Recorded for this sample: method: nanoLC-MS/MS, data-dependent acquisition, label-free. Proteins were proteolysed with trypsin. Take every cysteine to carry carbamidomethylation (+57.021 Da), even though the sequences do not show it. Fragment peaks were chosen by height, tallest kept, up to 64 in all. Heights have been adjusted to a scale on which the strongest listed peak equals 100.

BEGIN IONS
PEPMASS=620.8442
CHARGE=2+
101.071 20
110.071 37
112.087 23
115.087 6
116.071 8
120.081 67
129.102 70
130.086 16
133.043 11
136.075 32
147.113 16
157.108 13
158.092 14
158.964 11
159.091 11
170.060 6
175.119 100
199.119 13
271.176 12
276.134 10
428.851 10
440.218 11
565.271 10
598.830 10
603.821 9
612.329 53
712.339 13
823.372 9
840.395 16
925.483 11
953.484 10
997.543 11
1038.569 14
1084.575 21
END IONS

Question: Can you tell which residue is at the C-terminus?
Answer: Residue: arginine (R).

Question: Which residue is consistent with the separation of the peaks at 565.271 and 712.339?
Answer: The difference is 147.068, which corresponds to phenylalanine (F), residue mass 147.068.

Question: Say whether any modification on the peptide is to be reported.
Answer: No reportable modification.

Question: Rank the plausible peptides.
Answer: RSGYTFQLLR
Est. probability: 0.99

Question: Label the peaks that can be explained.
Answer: imm. Q at 101.071, imm. R-NH3 at 112.087, imm. F at 120.081, imm. Y at 136.075, y1-H2O+ at 157.108, y1-NH3+ at 158.092, y1+ at 175.119, y2-NH3+ at 271.176, int(FQ) at 276.134, b5+ at 565.271, p-NH3++ at 612.329, b6+ at 712.339, b7-NH3+ at 823.372, b7+ at 840.395, a8+ at 925.483, b8+ at 953.484, y8+ at 997.543, y9+ at 1084.575

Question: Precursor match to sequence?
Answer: Expected m/z 620.8435; deviation +1.2 ppm.

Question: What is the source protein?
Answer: Histidine-rich glycoprotein (Hrg, Q99PS8), residues 43 to 52 (other genes whose proteins hold it: 2).

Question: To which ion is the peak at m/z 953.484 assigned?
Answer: m/z 953.484 is assigned as b8+, that is, the first 8 residues (RSGYTFQL), charge 1+.

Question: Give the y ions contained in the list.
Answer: y1, y8 and y9.